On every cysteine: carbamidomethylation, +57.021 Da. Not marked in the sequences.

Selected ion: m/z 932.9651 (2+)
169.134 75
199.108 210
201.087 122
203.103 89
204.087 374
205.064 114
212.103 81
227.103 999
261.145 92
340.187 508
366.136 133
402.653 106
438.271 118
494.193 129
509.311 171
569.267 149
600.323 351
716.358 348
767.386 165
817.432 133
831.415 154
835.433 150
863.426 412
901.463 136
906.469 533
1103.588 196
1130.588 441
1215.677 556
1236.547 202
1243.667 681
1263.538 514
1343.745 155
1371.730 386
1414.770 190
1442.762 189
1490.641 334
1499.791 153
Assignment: RETETVFAPVIQAGM(+15.99)EA - 0.90
PTMs: oxidation on M15; Error: +6.4 ppm; Bond coverage: 7 of 16; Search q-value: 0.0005; Source protein: SEC24 homolog C, COPII coat complex component (Sec24c, G3X972); Protein positions: 615-631; Residues the ladder does not order: R1-V6, A8-V10, M15-A17
Ions assigned:
- y3 +M(+15.99)EA, 366.136
- y5 +AG, 494.193
- b6, 716.358
- b7 +F, 863.426
- b10 +APV, 1130.588
- b11 +I, 1243.667
- b12 +Q, 1371.730
- b13 +A, 1442.762
- b14 +G, 1499.791
- y2-H2O, 201.087
- a7, 835.433
- a11, 1215.677
- a13, 1414.770
- int. PVIQ, 438.271
- int. PVIQA, 509.311

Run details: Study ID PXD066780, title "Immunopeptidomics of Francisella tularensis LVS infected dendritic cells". No protease digestion was performed before the peptides were measured. Instrument: Q Exactive.